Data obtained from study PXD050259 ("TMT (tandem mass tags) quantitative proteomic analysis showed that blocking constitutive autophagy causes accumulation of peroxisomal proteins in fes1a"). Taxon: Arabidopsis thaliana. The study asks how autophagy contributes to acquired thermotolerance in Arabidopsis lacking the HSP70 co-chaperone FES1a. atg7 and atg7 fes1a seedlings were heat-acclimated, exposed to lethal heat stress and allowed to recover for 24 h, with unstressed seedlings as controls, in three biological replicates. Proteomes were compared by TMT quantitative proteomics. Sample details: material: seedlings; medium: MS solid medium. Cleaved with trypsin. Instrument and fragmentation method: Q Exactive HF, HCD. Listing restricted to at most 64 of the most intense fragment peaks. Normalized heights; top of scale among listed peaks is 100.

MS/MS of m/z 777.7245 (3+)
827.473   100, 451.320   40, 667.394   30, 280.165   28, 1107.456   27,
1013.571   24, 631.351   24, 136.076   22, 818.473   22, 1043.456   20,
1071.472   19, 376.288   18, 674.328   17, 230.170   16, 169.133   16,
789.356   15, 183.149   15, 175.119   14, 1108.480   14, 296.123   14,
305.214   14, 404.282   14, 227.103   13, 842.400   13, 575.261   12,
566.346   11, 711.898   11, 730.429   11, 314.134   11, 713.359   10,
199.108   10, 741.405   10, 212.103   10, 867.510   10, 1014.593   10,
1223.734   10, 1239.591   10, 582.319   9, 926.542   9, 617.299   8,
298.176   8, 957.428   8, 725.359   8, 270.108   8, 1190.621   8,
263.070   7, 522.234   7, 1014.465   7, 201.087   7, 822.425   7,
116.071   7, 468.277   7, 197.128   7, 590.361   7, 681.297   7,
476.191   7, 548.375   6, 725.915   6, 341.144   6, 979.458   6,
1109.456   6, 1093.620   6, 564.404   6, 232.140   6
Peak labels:
451.320: y_1 +K[+304.2071]
566.346: y_2 +D
667.394: y_3 +T
867.510: y_5 +SI
631.351: y_9^2
468.277: b_1 +[+304.2071]-Y
582.319: b_2 +N
713.359: b_3 +M
842.400: b_4 +E
212.103: int GGP
296.123: int PES-H2O
314.134: int PES
136.076: immonium Y
305.214: cleaved tag
Match: [+304.2071]-YNMENGGPAPESITDK[+304.2071], 0.90
Modifications: a TMTpro tag on the N-terminus and a TMTpro tag on K16
Chemical formula: C88[13C]14H161N21[15N]4O34S
Calculated mass: 2330.1710 Da
Precursor mass error: -8.3 ppm
Share of listed intensity explained: 26%
Order not fixed by the main ion series: N5-G7, P8-E11, S12-I13